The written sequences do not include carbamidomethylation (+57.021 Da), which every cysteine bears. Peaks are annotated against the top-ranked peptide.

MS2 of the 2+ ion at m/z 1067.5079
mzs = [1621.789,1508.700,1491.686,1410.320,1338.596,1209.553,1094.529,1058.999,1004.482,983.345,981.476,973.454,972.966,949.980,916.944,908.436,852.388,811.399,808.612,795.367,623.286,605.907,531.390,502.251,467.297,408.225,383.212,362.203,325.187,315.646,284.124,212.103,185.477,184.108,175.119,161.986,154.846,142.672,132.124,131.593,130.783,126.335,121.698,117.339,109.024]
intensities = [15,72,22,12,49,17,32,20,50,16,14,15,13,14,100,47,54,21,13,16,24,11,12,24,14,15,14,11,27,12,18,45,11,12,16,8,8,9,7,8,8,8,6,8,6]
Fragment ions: y3 +NTK = 362.203; y5 +TC = 623.286; y7 +TA = 795.367; y8 +G = 852.388; y10 +NK = 1094.529; y11 +D = 1209.553; y12 +E = 1338.596; y14 +GI = 1508.700; y15 +L = 1621.789; y15++ = 811.399; y17++ +PN = 916.944; y18++ +E = 981.476; y14-NH3 = 1491.686; b3-H2O = 284.124; b9-NH3 = 908.436; parent-NH3++ = 1058.999; int PN-CO = 184.108; int PN = 212.103; int PNL = 325.187
Hits:
- ATEPNLGIEDNKGTATCNTK 0.99
PTMs: only the fixed ones | Formula: C86H144N26O35S | Mass error: +0.2 ppm | Backbone bonds with an ion: 11 of 19 | Measured neutral mass: 2133.001 Da | Stretches of unproven order: A1-T2, P4-N5, G7-I8, N11-K12, T14-A15, T16-C17, N18-K20

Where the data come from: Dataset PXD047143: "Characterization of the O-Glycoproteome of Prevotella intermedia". Biological source: Prevotella intermedia ATCC 25611 = DSM 20706. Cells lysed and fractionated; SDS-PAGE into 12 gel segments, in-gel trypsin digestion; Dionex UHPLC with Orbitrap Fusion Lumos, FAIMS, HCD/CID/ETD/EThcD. The peptides result from digestion with trypsin. Acquired on Orbitrap Fusion Lumos.